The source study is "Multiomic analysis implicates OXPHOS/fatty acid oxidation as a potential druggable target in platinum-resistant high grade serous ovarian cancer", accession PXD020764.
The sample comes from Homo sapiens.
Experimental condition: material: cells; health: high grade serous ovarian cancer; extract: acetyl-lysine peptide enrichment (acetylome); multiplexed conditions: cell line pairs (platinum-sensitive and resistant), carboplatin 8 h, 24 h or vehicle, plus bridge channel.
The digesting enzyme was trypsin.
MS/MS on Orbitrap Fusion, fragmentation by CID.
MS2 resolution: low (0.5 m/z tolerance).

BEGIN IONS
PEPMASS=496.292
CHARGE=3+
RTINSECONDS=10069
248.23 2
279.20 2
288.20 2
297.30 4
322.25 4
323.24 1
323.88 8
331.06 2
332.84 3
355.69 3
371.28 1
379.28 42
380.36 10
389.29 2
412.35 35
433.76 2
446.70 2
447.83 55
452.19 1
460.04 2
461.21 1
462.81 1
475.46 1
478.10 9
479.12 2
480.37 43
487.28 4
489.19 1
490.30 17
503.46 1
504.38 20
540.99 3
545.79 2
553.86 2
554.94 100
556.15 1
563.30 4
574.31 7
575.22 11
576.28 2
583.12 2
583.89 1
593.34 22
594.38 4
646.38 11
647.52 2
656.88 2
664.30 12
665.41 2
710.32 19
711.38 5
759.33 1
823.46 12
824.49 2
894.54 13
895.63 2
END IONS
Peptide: [TMT6plex]-LGYFLALTGFR 0.99
Modified residues: a TMT 6/10/11-plex tag on the N-terminus
Formula: C70[13C]4H112N15[15N]O16
Calculated mass: 1485.8547 Da
Peak annotations: 322.25 = y2, 379.28 = y3, 480.37 = y4, 593.34 = y5, 297.30 = y5^2+, 664.30 = y6, 332.84 = y6^2+, 389.29 = y7^2+, 563.30 = b3, 710.32 = b4, 823.46 = b5, 412.35 = b5^2+, 894.54 = b6, 447.83 = b6^2+, 504.38 = b7^2+, 554.94 = b8^2+, 646.38 = y6-H2O, 574.31 = b9-H2O^2+, 490.30 = p-H2O^3+, 380.36 = y3 isotope, 594.38 = y5 isotope, 647.52 = y6-H2O isotope, 665.41 = y6 isotope, 711.38 = b4 isotope, 824.49 = b5 isotope, 895.63 = b6 isotope